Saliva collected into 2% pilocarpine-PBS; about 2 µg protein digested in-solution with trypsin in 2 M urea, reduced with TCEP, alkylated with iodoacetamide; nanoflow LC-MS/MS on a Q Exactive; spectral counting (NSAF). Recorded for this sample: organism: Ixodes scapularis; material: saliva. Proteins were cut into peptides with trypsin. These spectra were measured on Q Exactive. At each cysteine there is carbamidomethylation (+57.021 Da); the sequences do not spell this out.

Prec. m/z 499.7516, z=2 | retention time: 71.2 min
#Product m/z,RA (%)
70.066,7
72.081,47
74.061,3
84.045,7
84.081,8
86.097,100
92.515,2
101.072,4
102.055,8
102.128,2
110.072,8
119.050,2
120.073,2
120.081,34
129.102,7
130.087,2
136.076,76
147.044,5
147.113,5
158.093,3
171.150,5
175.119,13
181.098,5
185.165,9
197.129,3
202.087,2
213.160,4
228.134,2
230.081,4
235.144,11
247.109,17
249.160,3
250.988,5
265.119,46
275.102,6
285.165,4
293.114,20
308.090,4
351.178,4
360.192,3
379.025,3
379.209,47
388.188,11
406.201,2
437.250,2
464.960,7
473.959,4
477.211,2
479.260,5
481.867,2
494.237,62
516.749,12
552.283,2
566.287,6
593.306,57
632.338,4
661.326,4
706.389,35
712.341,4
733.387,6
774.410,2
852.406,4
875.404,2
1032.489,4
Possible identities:
  EYLVDGFR	99%
Modified residues: none
Formula: C46H67N11O14
Error: +1.8 ppm
Share of listed intensity explained: 75%
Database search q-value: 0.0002
Species: Ixodes scapularis
Assigned peaks: {"72.081": "imm V", "84.045": "imm E-H2O", "86.097": "imm L/I", "102.055": "a1", "120.081": "imm F", "136.076": "imm Y", "158.093": "y1-NH3", "175.119": "y1", "185.165": "int LV-CO", "213.160": "int LV", "265.119": "a2", "275.102": "b2-H2O", "293.114": "b2", "379.209": "y3", "388.188": "b3-H2O", "406.201": "b3", "477.211": "y4-NH3", "494.237": "y4", "593.306": "y5", "706.389": "y6"}
Probable second peptide in the scan: VNHFVDYFQLTNNKEK, charge 4, m/z 499.75; its peaks: y1 147.113, b3 351.178, y5 632.338, b6 712.341, y6 733.387, b7 875.404